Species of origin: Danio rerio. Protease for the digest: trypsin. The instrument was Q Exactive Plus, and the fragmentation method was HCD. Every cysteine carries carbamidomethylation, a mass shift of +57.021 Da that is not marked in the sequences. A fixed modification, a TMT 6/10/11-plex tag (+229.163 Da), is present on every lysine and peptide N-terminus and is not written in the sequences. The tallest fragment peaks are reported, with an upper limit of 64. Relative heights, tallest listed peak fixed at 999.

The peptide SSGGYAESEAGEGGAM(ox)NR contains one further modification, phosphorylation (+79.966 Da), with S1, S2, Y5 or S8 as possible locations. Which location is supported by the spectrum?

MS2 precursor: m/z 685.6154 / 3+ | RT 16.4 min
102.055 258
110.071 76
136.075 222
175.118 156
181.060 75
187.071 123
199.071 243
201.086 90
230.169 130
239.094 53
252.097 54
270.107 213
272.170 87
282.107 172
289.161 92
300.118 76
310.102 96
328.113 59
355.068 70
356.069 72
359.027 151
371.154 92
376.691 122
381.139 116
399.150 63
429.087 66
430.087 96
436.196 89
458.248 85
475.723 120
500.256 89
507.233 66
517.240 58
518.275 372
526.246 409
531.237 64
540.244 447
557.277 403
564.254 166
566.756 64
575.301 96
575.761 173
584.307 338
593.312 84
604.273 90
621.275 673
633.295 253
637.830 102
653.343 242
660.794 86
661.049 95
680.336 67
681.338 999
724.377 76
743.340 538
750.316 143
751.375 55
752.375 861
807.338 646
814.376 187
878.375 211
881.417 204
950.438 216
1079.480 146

The signal assigned to b5 at 681.338, b6 at 752.375 and b7 at 881.417 is compatible with S8 and not with Y5. Evidence: b4 at 518.275, b5 at 681.338 and b6 at 752.375. Fits S8. Does not fit S2. The fragment evidence, b4 at 518.275, b5 at 681.338 and b6 at 752.375, agrees with S8 but not with S1. The site is S8, that is, SSGGYAES(ph)EAGEGGAM(ox)NR.

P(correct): 99%
Peak identities: imm. E (102.055) | imm. Y (136.075) | y1 (175.118) | internal-GE (187.071) | internal-AE (201.086) | whole tag (230.169) | y2 (289.161) | y3 (436.196) | y5-CH4SO (500.256) | y4 (507.233) | b4 (518.275) | y6-CH4SO (557.277) | y5 (564.254) | y6 (621.275) | a5 (653.343) | b5 (681.338) | a6 (724.377) | y8-CH4SO (743.340) | y7 (750.316) | b6 (752.375) | y8 (807.338) | y9-CH4SO (814.376) | y9 (878.375) | b7 (881.417) | b8-H3PO4 (950.438) | b9-H3PO4 (1079.480)